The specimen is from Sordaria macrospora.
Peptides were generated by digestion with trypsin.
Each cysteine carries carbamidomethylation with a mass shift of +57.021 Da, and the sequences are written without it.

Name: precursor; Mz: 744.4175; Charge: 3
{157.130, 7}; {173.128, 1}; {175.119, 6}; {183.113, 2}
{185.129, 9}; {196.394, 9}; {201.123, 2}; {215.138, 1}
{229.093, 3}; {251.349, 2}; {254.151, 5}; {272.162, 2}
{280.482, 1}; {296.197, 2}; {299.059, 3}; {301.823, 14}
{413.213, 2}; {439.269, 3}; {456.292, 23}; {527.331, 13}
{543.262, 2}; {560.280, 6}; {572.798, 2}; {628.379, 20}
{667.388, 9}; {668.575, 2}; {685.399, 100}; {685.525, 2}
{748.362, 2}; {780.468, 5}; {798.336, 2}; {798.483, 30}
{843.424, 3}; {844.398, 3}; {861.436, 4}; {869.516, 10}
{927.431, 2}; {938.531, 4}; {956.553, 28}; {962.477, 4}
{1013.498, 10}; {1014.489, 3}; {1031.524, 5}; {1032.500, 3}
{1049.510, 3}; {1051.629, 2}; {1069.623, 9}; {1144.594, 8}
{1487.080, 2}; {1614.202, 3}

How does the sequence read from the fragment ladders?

Precursor at m/z 744.4175 and 3+, hence neutral mass 2230.231 Da.

y ladder (C-terminus first), start = water + proton (19.018):
y1 175.119: +156.101 = R
y 456.292: +281.173 = a stretch that the mass alone does not identify
y 527.331: +71.039 = A
y 628.379: +101.048 = T
y 685.399: +57.020 = G
y 798.483: +113.084 = L/I
y 869.516: +71.033 = A
y 956.553: +87.037 = S
y 1069.623: +113.070 = L/I
From: last y ion; to: whole peptide (MH+); difference: 1161.61 = a stretch that the mass alone does not identify

b series, reading in from the N-terminus, initial value a proton (1.007):
b2 185.129: +184.122 = a gap that fits A + L/I (order open)
b4 413.213: +228.084 = a gap that fits M + P, or N + N (order open)
b5 560.280: +147.067 = F
b7 748.362: +188.082 = a gap that fits S + T (order open)
b8 861.436: +113.074 = L/I
b9 962.477: +101.041 = T
b10 1049.510: +87.033 = S

b 1049.510 plus y 1069.623 differs from the neutral mass plus two protons by 113.11 = L/I

The steps fix <gap 184.122><gap 228.084>F<gap 188.082>LTSLLSALGTA<gap 281.173>R, where a mass stands for residues that they leave open. Each L may be isoleucine.

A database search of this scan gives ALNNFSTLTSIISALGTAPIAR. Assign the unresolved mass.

184.122 = AL (calculated 184.121)
228.084 = NN (calculated 228.086)
188.082 = ST (calculated 188.080)
281.173 = PIA (calculated 281.174)
Whole peptide: calculated 2230.232 Da, measured 2230.231.

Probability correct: 99%
Assignments:
mz,ion
175.12,y_1 +R
456.29,y_4 +PIA
527.33,y_5 +A
628.38,y_6 +T
685.40,y_7 +G
798.48,y_8 +L
869.52,y_9 +A
956.55,y_10 +S
1069.62,y_11 +I
185.13,b_2 +AL
413.21,b_4 +NN
560.28,b_5 +F
748.36,b_7 +ST
861.44,b_8 +L
962.48,b_9 +T
1049.51,b_10 +S
439.27,y_4-NH3
667.39,y_7-H2O
780.47,y_8-H2O
938.53,y_10-H2O
1051.63,y_11-H2O
543.26,b_5-NH3
843.42,b_8-H2O
1031.52,b_10-H2O
1032.50,b_10-NH3
1144.59,b_11-H2O
173.13,int. SI-CO
183.11,int. SI-H2O
201.12,int. SI
215.14,int. TL
229.09,int. NN
254.15,int. ISA-H2O
272.16,int. ISA